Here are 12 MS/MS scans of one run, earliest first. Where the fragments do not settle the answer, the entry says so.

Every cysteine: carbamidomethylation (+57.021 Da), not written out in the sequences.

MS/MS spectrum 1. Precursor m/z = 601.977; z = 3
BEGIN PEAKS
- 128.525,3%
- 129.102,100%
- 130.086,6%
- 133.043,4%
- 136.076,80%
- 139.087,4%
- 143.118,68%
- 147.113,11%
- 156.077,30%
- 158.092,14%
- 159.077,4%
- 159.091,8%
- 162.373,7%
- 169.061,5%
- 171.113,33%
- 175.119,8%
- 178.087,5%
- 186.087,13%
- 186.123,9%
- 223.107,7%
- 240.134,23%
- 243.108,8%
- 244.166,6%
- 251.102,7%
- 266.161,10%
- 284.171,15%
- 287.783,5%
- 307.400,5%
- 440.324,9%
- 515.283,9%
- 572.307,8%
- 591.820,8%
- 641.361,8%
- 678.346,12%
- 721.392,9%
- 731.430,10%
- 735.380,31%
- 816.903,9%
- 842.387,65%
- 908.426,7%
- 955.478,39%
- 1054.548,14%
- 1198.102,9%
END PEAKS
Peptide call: AVYSAEKVLGGGNSWHK as its M+1 isotope, probability 0.99
Theoretical neutral mass: 1801.9111 Da
Measured neutral mass: 1802.909 Da (M+1 peak)
Residues whose order the peaks leave open: A1-V2, S4-E6, G10-W15
Fragment ions:
BEGIN PEAKS
- 128.525,3% n/a
- 129.102,100% y1-H2O
- 130.086,6% y1-NH3
- 133.043,4% n/a
- 136.076,80% immonium Y
- 139.087,4% n/a
- 143.118,68% a2
- 147.113,11% y1
- 156.077,30% n/a
- 158.092,14% n/a
- 159.077,4% int SA
- 159.091,8% immonium W
- 162.373,7% n/a
- 169.061,5% n/a
- 171.113,33% b2
- 175.119,8% n/a
- 178.087,5% n/a
- 186.087,13% n/a
- 186.123,9% n/a
- 223.107,7% int YS-CO
- 240.134,23% n/a
- 243.108,8% n/a
- 244.166,6% n/a
- 251.102,7% int YS
- 266.161,10% y2-H2O
- 284.171,15% y2
- 287.783,5% n/a
- 307.400,5% n/a
- 440.324,9% n/a
- 515.283,9% n/a
- 572.307,8% n/a
- 591.820,8% y11^2
- 641.361,8% n/a
- 678.346,12% n/a
- 721.392,9% n/a
- 731.430,10% n/a
- 735.380,31% y14^2
- 816.903,9% y15^2
- 842.387,65% y8
- 908.426,7% n/a
- 955.478,39% y9
- 1054.548,14% y10
- 1198.102,9% n/a
END PEAKS

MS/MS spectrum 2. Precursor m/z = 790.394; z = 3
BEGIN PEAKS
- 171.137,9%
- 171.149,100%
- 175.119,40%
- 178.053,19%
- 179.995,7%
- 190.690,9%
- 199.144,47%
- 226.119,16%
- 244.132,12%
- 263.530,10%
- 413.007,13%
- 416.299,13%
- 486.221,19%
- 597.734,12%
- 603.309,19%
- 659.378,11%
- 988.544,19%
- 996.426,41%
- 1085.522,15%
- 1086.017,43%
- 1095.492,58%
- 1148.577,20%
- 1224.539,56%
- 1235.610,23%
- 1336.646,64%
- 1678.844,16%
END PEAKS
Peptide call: VVSSSTETLQTSCSEINELKR as its M+1 isotope, probability 0.90
Theoretical neutral mass: 2367.1588 Da
From protein: Keratin, type I cytoskeletal 13 (LOC106587847, A0A1S3PWC1)
Measured neutral mass: 2368.160 Da (M+1 peak)
Residues whose order the peaks leave open: S3-E7, T8-Q10, S14-I16, N17-E18, L19-K20
Fragment ions:
BEGIN PEAKS
- 171.137,9% n/a
- 171.149,100% a2
- 175.119,40% y1
- 178.053,19% n/a
- 179.995,7% n/a
- 190.690,9% n/a
- 199.144,47% b2
- 226.119,16% n/a
- 244.132,12% n/a
- 263.530,10% n/a
- 413.007,13% n/a
- 416.299,13% y3
- 486.221,19% int EINE
- 597.734,12% n/a
- 603.309,19% n/a
- 659.378,11% y5
- 988.544,19% y8
- 996.426,41% n/a
- 1085.522,15% y19^2
- 1086.017,43% y19^2+i
- 1095.492,58% n/a
- 1148.577,20% y9
- 1224.539,56% n/a
- 1235.610,23% y10
- 1336.646,64% y11
- 1678.844,16% y14
END PEAKS

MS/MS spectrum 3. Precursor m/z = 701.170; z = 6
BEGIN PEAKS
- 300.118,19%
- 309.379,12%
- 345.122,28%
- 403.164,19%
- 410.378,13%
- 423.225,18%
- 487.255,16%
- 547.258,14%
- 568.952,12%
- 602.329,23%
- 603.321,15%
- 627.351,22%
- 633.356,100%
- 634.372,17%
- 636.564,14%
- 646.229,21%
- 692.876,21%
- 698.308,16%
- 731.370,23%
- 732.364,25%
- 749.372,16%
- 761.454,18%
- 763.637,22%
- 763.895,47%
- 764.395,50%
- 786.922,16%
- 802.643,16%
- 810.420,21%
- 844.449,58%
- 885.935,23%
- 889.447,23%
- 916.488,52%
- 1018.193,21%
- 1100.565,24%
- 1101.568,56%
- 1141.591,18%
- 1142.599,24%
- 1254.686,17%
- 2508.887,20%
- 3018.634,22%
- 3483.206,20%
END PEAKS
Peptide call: CPSMSTPDSWGVTKGHADLMQHKEATSQEELKPLFEK as its M+2 isotope, probability 0.60; or something else, probability 0.40
Measured neutral mass: 4200.976 Da (M+2 peak)
Fragment ions:
BEGIN PEAKS
- 300.118,19% int PDS
- 309.379,12% n/a
- 345.122,28% b3
- 403.164,19% int PSMS
- 410.378,13% n/a
- 423.225,18% y3
- 487.255,16% int PLFE
- 547.258,14% n/a
- 568.952,12% n/a
- 602.329,23% n/a
- 603.321,15% n/a
- 627.351,22% n/a
- 633.356,100% y5
- 634.372,17% n/a
- 636.564,14% n/a
- 646.229,21% b6-H2O
- 692.876,21% n/a
- 698.308,16% n/a
- 731.370,23% n/a
- 732.364,25% n/a
- 749.372,16% n/a
- 761.454,18% y6
- 763.637,22% n/a
- 763.895,47% n/a
- 764.395,50% n/a
- 786.922,16% n/a
- 802.643,16% n/a
- 810.420,21% n/a
- 844.449,58% n/a
- 885.935,23% n/a
- 889.447,23% y23^3
- 916.488,52% n/a
- 1018.193,21% n/a
- 1100.565,24% n/a
- 1101.568,56% n/a
- 1141.591,18% n/a
- 1142.599,24% n/a
- 1254.686,17% n/a
- 2508.887,20% n/a
- 3018.634,22% n/a
- 3483.206,20% n/a
END PEAKS

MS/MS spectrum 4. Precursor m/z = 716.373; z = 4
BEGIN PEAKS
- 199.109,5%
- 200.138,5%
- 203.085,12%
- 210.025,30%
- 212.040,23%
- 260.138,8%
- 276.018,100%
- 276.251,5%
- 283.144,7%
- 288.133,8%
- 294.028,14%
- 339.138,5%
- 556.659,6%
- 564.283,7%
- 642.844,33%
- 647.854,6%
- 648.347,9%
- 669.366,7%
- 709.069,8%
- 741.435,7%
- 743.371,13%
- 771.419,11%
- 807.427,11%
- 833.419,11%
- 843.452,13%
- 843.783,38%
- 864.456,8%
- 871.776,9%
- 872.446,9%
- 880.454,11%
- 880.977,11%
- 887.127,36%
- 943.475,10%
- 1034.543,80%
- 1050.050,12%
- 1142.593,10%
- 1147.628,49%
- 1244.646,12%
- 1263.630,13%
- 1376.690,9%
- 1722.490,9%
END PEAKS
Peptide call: AMMSLDRSPLFASGLHLSGNKCTVLR as its M+1 isotope, probability 0.90
Theoretical neutral mass: 2860.4510 Da
Measured neutral mass: 2861.463 Da (M+1 peak)
Residues whose order the peaks leave open: A1-M2, S4-L10, F11-A12, S13-L15, S18-K21, C22-R26
Fragment ions:
BEGIN PEAKS
- 199.109,5% n/a
- 200.138,5% n/a
- 203.085,12% b2
- 210.025,30% n/a
- 212.040,23% n/a
- 260.138,8% n/a
- 276.018,100% n/a
- 276.251,5% n/a
- 283.144,7% n/a
- 288.133,8% n/a
- 294.028,14% n/a
- 339.138,5% n/a
- 556.659,6% n/a
- 564.283,7% n/a
- 642.844,33% y11^2
- 647.854,6% n/a
- 648.347,9% y5
- 669.366,7% n/a
- 709.069,8% n/a
- 741.435,7% n/a
- 743.371,13% n/a
- 771.419,11% y14^2
- 807.427,11% n/a
- 833.419,11% n/a
- 843.452,13% y23^3
- 843.783,38% y23^3+i
- 864.456,8% n/a
- 871.776,9% n/a
- 872.446,9% n/a
- 880.454,11% y16^2
- 880.977,11% n/a
- 887.127,36% y24^3
- 943.475,10% n/a
- 1034.543,80% y9
- 1050.050,12% n/a
- 1142.593,10% n/a
- 1147.628,49% y10
- 1244.646,12% n/a
- 1263.630,13% n/a
- 1376.690,9% n/a
- 1722.490,9% n/a
END PEAKS

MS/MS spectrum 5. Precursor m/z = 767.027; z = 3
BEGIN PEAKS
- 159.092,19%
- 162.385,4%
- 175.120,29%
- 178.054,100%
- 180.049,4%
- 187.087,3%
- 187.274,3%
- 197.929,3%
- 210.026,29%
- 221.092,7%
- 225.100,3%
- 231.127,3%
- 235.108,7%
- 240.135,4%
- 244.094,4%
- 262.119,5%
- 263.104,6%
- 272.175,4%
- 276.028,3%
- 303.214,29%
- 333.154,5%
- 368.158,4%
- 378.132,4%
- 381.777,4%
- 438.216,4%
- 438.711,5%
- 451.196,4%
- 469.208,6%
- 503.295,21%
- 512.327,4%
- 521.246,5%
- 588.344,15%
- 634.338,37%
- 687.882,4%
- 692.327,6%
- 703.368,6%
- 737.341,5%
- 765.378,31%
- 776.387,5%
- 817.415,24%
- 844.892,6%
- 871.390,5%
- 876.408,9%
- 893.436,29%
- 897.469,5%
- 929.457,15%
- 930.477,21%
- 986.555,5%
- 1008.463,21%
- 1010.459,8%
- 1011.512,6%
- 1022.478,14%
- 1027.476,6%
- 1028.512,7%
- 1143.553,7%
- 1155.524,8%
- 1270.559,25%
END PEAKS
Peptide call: YGFTKFNAVDFDQMMAEKR as its M+1 isotope, probability 0.99
Theoretical neutral mass: 2297.0609 Da
From protein: 60S ribosomal protein L10 (RL10, C0H7L1)
Measured neutral mass: 2298.059 Da (M+1 peak)
Residues whose order the peaks leave open: Y1-G2, K5-A8, A16-E17
Fragment ions:
BEGIN PEAKS
- 159.092,19% n/a
- 162.385,4% n/a
- 175.120,29% y1
- 178.054,100% n/a
- 180.049,4% n/a
- 187.087,3% n/a
- 187.274,3% n/a
- 197.929,3% n/a
- 210.026,29% n/a
- 221.092,7% b2
- 225.100,3% n/a
- 231.127,3% n/a
- 235.108,7% int DF-CO
- 240.135,4% n/a
- 244.094,4% int DQ
- 262.119,5% int FN
- 263.104,6% int DF
- 272.175,4% n/a
- 276.028,3% n/a
- 303.214,29% y2
- 333.154,5% int FNA
- 368.158,4% b3
- 378.132,4% int DFD
- 381.777,4% n/a
- 438.216,4% y7-H2O^2
- 438.711,5% y7-NH3^2
- 451.196,4% b4-H2O
- 469.208,6% b4
- 503.295,21% y4
- 512.327,4% n/a
- 521.246,5% n/a
- 588.344,15% n/a
- 634.338,37% y5
- 687.882,4% n/a
- 692.327,6% n/a
- 703.368,6% n/a
- 737.341,5% n/a
- 765.378,31% y6
- 776.387,5% n/a
- 817.415,24% n/a
- 844.892,6% n/a
- 871.390,5% n/a
- 876.408,9% y7-NH3
- 893.436,29% y7
- 897.469,5% n/a
- 929.457,15% b8
- 930.477,21% n/a
- 986.555,5% n/a
- 1008.463,21% y8
- 1010.459,8% n/a
- 1011.512,6% b9-NH3
- 1022.478,14% n/a
- 1027.476,6% n/a
- 1028.512,7% b9
- 1143.553,7% b10
- 1155.524,8% y9
- 1270.559,25% y10
END PEAKS

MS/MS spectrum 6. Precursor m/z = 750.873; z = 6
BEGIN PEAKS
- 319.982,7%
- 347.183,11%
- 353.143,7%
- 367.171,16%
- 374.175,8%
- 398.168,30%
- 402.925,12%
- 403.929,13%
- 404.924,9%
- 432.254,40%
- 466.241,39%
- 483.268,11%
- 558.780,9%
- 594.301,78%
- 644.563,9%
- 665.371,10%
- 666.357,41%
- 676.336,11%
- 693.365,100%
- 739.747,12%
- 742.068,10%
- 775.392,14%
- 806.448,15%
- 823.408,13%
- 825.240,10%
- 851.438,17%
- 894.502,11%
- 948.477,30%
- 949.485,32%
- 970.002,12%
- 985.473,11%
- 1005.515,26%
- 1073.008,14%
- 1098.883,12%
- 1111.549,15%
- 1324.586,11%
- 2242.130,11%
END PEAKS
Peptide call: DLGVMQGTIPYLGTFLTDLVMMDTAMKDFTESGLINFEKR as its M+2 isotope, probability 0.55; or something else, probability 0.45
Measured neutral mass: 4499.194 Da (M+2 peak)
Fragment ions:
BEGIN PEAKS
- 319.982,7% n/a
- 347.183,11% y5^2
- 353.143,7% n/a
- 367.171,16% n/a
- 374.175,8% n/a
- 398.168,30% n/a
- 402.925,12% n/a
- 403.929,13% n/a
- 404.924,9% n/a
- 432.254,40% y3
- 466.241,39% n/a
- 483.268,11% n/a
- 558.780,9% n/a
- 594.301,78% n/a
- 644.563,9% n/a
- 665.371,10% n/a
- 666.357,41% n/a
- 676.336,11% y5-NH3
- 693.365,100% y5
- 739.747,12% n/a
- 742.068,10% n/a
- 775.392,14% n/a
- 806.448,15% y6
- 823.408,13% n/a
- 825.240,10% n/a
- 851.438,17% n/a
- 894.502,11% n/a
- 948.477,30% n/a
- 949.485,32% n/a
- 970.002,12% n/a
- 985.473,11% y17-NH3^2
- 1005.515,26% n/a
- 1073.008,14% n/a
- 1098.883,12% n/a
- 1111.549,15% n/a
- 1324.586,11% n/a
- 2242.130,11% n/a
END PEAKS

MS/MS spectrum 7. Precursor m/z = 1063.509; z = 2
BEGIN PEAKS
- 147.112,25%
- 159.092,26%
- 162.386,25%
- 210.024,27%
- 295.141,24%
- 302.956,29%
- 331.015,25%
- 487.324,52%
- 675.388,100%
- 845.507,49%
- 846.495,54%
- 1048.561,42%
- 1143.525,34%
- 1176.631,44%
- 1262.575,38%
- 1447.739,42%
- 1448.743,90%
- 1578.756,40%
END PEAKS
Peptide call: VSGGGMGMGGGTGAAMGLGMGGLIK as its M+2 isotope, probability 0.90
Theoretical neutral mass: 2122.9996 Da
From protein: Keratin, type I cytoskeletal 18 (LOC106583606, A0A1S3P782)
Measured neutral mass: 2125.003 Da (M+2 peak)
Residues whose order the peaks leave open: V1-G7, G9-M16, G17-L18, G19-M20, G21-I24
Fragment ions:
BEGIN PEAKS
- 147.112,25% y1
- 159.092,26% n/a
- 162.386,25% n/a
- 210.024,27% n/a
- 295.141,24% n/a
- 302.956,29% n/a
- 331.015,25% n/a
- 487.324,52% y5
- 675.388,100% y7
- 845.507,49% y9
- 846.495,54% n/a
- 1048.561,42% n/a
- 1143.525,34% n/a
- 1176.631,44% n/a
- 1262.575,38% n/a
- 1447.739,42% y17
- 1448.743,90% y17+i
- 1578.756,40% y18
END PEAKS

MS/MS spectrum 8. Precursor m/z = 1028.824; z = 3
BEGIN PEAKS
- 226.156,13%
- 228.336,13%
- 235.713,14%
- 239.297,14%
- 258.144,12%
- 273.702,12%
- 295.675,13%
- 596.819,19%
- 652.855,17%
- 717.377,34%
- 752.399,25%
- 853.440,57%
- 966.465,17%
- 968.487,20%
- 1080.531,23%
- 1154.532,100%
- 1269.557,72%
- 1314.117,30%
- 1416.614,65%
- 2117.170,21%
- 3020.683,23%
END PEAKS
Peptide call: GLSAQHQARIEIESFFDGEDFSETLTR as its M+1 isotope, probability 0.90
Theoretical neutral mass: 3082.4632 Da
Measured neutral mass: 3083.450 Da (M+1 peak)
Residues whose order the peaks leave open: G1-S3, A4-Q5, H6-I12, S14-F15, G18-D20, F21-R27
Fragment ions:
BEGIN PEAKS
- 226.156,13% n/a
- 228.336,13% n/a
- 235.713,14% n/a
- 239.297,14% n/a
- 258.144,12% b3
- 273.702,12% n/a
- 295.675,13% n/a
- 596.819,19% n/a
- 652.855,17% b12^2
- 717.377,34% b13^2
- 752.399,25% n/a
- 853.440,57% y7
- 966.465,17% n/a
- 968.487,20% n/a
- 1080.531,23% n/a
- 1154.532,100% y10
- 1269.557,72% y11
- 1314.117,30% y22^2
- 1416.614,65% y12
- 2117.170,21% n/a
- 3020.683,23% n/a
END PEAKS

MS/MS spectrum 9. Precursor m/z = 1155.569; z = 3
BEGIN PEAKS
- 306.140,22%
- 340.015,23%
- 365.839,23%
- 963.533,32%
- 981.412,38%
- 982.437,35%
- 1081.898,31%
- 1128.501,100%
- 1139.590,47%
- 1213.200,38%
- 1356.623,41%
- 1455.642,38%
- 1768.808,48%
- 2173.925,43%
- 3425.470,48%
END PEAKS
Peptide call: ILIPLSGGGDSEVIQQSPSEVDIFCNTTGCLR as its M+2 isotope, probability 0.60; or something else, probability 0.40
Measured neutral mass: 3463.685 Da (M+2 peak)
Fragment ions:
BEGIN PEAKS
- 306.140,22% n/a
- 340.015,23% n/a
- 365.839,23% n/a
- 963.533,32% n/a
- 981.412,38% y8
- 982.437,35% n/a
- 1081.898,31% n/a
- 1128.501,100% y9
- 1139.590,47% b12
- 1213.200,38% n/a
- 1356.623,41% y11
- 1455.642,38% n/a
- 1768.808,48% y15
- 2173.925,43% n/a
- 3425.470,48% n/a
END PEAKS

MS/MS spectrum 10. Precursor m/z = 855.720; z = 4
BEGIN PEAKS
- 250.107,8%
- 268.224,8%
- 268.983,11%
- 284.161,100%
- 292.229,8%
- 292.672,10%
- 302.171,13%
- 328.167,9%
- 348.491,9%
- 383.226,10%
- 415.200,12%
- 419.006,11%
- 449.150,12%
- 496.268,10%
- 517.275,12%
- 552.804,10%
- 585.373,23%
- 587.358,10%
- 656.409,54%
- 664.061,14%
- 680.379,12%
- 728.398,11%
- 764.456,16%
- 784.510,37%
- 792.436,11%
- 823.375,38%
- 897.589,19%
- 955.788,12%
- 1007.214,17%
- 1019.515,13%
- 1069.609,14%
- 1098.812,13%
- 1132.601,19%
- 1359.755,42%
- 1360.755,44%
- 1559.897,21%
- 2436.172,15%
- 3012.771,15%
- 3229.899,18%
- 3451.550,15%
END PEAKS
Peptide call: TISVPVANLHINCLPMVSLGEFELKAPVTIR as its M+1 isotope, probability 0.85; or something else, probability 0.15
Theoretical neutral mass: 3417.8516 Da
From protein: Nucleoplasmin-like protein NO29 (NO29, B9ENY6)
Measured neutral mass: 3418.851 Da (M+1 peak)
Residues whose order the peaks leave open: T1-S3, V4-V17, S18-L19, G20-E21, F22-E23, P27-R31
Fragment ions:
BEGIN PEAKS
- 250.107,8% n/a
- 268.224,8% n/a
- 268.983,11% n/a
- 284.161,100% b3-H2O
- 292.229,8% n/a
- 292.672,10% n/a
- 302.171,13% b3
- 328.167,9% int PMV
- 348.491,9% n/a
- 383.226,10% b4-H2O
- 415.200,12% int PMVS
- 419.006,11% n/a
- 449.150,12% n/a
- 496.268,10% n/a
- 517.275,12% n/a
- 552.804,10% n/a
- 585.373,23% y5
- 587.358,10% y10^2
- 656.409,54% y6
- 664.061,14% n/a
- 680.379,12% y12^2
- 728.398,11% n/a
- 764.456,16% n/a
- 784.510,37% y7
- 792.436,11% n/a
- 823.375,38% n/a
- 897.589,19% y8
- 955.788,12% n/a
- 1007.214,17% n/a
- 1019.515,13% n/a
- 1069.609,14% n/a
- 1098.812,13% n/a
- 1132.601,19% n/a
- 1359.755,42% y12
- 1360.755,44% y12+i
- 1559.897,21% y14
- 2436.172,15% n/a
- 3012.771,15% n/a
- 3229.899,18% n/a
- 3451.550,15% n/a
END PEAKS

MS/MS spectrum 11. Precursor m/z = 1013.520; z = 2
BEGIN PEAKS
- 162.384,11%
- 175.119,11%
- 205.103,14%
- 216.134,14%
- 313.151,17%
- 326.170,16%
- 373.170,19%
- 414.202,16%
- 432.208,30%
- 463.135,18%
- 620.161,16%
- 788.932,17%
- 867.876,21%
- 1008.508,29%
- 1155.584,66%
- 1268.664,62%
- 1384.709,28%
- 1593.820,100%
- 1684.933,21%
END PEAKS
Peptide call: SKDTPLDIFSYLNEIGGR as its M+1 isotope, probability 0.90
Theoretical neutral mass: 2024.0215 Da
From protein: Argininosuccinate synthase (ASSY, B5XAP9)
Measured neutral mass: 2025.025 Da (M+1 peak)
Residues whose order the peaks leave open: S1-K2, D3-T4, P5-D7, S10-G17
Fragment ions:
BEGIN PEAKS
- 162.384,11% n/a
- 175.119,11% y1
- 205.103,14% n/a
- 216.134,14% b2
- 313.151,17% b3-H2O
- 326.170,16% int PLD
- 373.170,19% n/a
- 414.202,16% b4-H2O
- 432.208,30% b4
- 463.135,18% n/a
- 620.161,16% n/a
- 788.932,17% n/a
- 867.876,21% n/a
- 1008.508,29% y9
- 1155.584,66% y10
- 1268.664,62% y11
- 1384.709,28% n/a
- 1593.820,100% y14
- 1684.933,21% n/a
END PEAKS

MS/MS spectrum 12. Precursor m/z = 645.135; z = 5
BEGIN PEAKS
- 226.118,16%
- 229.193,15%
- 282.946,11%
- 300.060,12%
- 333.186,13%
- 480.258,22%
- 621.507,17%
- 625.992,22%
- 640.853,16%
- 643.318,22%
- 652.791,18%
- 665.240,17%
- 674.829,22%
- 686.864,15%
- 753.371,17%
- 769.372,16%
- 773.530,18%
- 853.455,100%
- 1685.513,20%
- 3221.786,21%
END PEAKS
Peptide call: EVKGDLEKSFLTLVECFENKPLYFASR as its M+2 isotope, probability 0.60; or something else, probability 0.40
Measured neutral mass: 3220.639 Da (M+2 peak)
Fragment ions:
BEGIN PEAKS
- 226.118,16% n/a
- 229.193,15% n/a
- 282.946,11% n/a
- 300.060,12% n/a
- 333.186,13% y3
- 480.258,22% y4
- 621.507,17% n/a
- 625.992,22% n/a
- 640.853,16% n/a
- 643.318,22% y5
- 652.791,18% n/a
- 665.240,17% n/a
- 674.829,22% n/a
- 686.864,15% n/a
- 753.371,17% b7-H2O
- 769.372,16% n/a
- 773.530,18% n/a
- 853.455,100% y7
- 1685.513,20% n/a
- 3221.786,21% n/a
END PEAKS

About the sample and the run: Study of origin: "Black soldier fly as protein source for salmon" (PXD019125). Sample from Salmo salar. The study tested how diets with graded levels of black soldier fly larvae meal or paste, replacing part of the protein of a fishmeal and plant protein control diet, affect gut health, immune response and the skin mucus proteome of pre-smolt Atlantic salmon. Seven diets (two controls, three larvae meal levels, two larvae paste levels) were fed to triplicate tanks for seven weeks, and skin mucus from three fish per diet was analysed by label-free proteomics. Experimental condition: material: skin mucus; time: 7 weeks of feeding. Cleaved with trypsin. Acquired on Q Exactive with HCD.